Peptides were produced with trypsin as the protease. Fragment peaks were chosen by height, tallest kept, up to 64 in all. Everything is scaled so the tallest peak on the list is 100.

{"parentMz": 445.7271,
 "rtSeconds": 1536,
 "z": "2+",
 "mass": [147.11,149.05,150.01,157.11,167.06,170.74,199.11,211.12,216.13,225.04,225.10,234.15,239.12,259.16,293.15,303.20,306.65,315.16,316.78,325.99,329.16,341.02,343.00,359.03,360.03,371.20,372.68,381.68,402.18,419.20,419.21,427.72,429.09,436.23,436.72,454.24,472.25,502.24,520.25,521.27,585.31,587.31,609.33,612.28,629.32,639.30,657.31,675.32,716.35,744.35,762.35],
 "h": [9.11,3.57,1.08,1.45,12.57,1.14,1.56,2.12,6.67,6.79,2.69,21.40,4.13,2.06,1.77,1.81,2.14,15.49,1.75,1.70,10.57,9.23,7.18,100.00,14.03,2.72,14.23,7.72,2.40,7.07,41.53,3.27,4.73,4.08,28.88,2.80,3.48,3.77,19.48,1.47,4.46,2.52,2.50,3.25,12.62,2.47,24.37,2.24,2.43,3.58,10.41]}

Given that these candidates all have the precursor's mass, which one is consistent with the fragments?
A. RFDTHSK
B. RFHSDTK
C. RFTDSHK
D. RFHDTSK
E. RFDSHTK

RFDTHSK (A). Matched b and y ions: 10 for A, 3 for B, 5 for C, 6 for D and 5 for E.

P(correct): 0.95
Fragment annotation:
* 147.11 = y1
* 211.12 = int TH-CO
* 216.13 = y2-H2O
* 225.10 = int HS
* 234.15 = y2
* 239.12 = int TH
* 329.16 = b5^2
* 371.20 = y3
* 372.68 = b6^2
* 402.18 = b3-NH3
* 419.21 = b3
* 436.72 = parent-H2O^2
* 454.24 = y4-H2O
* 472.25 = y4
* 502.24 = b4-H2O
* 520.25 = b4
* 629.32 = a5
* 639.30 = b5-H2O
* 657.31 = b5
* 716.35 = a6
* 744.35 = b6